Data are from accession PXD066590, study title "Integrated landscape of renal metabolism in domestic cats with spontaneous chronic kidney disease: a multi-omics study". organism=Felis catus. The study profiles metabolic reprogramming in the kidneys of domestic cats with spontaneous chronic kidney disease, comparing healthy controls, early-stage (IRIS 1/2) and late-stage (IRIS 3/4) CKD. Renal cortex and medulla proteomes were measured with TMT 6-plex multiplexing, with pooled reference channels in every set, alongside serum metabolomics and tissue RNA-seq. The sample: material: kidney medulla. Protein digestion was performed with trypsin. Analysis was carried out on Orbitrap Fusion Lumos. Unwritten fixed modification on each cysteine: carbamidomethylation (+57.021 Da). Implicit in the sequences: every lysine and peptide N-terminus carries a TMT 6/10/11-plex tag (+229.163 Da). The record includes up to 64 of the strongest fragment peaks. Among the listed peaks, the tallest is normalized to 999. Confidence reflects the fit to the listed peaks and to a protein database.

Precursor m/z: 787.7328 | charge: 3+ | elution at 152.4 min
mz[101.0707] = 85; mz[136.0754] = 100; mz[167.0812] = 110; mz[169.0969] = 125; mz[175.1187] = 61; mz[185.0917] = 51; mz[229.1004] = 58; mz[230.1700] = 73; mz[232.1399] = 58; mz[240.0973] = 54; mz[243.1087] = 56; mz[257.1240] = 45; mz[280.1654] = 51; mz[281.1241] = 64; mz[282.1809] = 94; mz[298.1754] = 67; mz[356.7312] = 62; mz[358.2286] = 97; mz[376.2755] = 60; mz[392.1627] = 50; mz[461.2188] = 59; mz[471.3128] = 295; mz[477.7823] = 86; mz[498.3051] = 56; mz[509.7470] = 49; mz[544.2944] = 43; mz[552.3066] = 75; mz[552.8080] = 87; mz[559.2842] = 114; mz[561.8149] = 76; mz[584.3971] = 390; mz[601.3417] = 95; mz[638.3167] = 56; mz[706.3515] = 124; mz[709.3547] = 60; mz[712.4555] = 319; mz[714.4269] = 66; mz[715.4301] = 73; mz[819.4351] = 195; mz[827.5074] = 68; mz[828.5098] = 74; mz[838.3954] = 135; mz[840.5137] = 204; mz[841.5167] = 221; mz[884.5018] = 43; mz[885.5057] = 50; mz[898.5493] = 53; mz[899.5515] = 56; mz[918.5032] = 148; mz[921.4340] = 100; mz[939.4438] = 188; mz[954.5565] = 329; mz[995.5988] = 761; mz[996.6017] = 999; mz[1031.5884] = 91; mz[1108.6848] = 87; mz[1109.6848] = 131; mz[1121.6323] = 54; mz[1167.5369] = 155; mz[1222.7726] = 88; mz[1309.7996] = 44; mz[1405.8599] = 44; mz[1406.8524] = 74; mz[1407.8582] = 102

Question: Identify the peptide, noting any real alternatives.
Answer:
1. YMNAETPMYLVIFPEGTR (prob. 0.99)

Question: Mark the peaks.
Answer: 175.12 -> y1, 559.28 -> y5, 706.35 -> y6, 819.44 -> y7, 918.50 -> y8, 1031.59 -> y9, 638.32 -> b3, 709.35 -> b4, 838.40 -> b5, 939.44 -> b6, 1167.54 -> b8, 921.43 -> b6-H2O, 136.08 -> Imm-Y, 230.17 -> whole tag
Looks chimeric with: QIIQQNPSLLPALLQQIGR, charge 3, m/z 787.14; its peaks: 232.14 -> y2, 471.31 -> b2, 584.40 -> b3, 601.34 -> y5, 712.46 -> b4, 714.43 -> y6, 827.51 -> y7, 840.51 -> b5, 898.55 -> y8, 954.56 -> b6, 995.60 -> y9, 1108.68 -> y10, 1405.86 -> y13